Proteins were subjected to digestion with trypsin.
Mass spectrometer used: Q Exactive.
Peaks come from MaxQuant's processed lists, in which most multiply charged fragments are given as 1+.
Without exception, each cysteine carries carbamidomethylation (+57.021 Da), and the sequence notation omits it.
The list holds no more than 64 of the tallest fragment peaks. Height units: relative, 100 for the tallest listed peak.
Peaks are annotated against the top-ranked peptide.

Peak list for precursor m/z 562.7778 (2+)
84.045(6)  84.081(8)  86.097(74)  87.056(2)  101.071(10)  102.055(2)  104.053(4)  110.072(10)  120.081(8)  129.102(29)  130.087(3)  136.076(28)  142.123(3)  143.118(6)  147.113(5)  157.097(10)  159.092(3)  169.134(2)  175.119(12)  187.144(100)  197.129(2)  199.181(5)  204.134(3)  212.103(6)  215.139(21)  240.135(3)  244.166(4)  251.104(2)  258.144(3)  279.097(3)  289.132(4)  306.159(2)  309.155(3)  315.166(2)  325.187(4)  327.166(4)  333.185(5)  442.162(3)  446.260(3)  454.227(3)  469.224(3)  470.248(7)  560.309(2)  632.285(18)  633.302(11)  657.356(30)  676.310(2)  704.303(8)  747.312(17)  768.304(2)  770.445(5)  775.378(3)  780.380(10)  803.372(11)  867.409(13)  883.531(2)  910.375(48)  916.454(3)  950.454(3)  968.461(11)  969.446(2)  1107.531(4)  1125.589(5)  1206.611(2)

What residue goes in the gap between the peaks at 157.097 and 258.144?
The match is threonine (T): gap 101.047, residue mass 101.048.

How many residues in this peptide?
A total of 9 residues.

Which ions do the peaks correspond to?
175.119: y1 +R
333.185: y3 +SA
470.248: y4 +H
633.302: y5 +Y
780.380: y6 +F
867.409: y7 +S
968.461: y8 +T
157.097: b1 +(carb)-I
258.144: b2 +T
240.135: b2-H2O
327.166: b3-H2O
129.102: a1
86.097: L/I immonium
110.072: H immonium
120.081: F immonium
136.076: Y immonium

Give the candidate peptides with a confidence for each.
1. (carb)-ITSFYHSAR, probable, 85%

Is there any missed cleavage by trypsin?
No site was missed.

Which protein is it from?
Uncharacterized protein (NEMVEDRAFT_v1g240344, A7RS81), residues 44 to 52.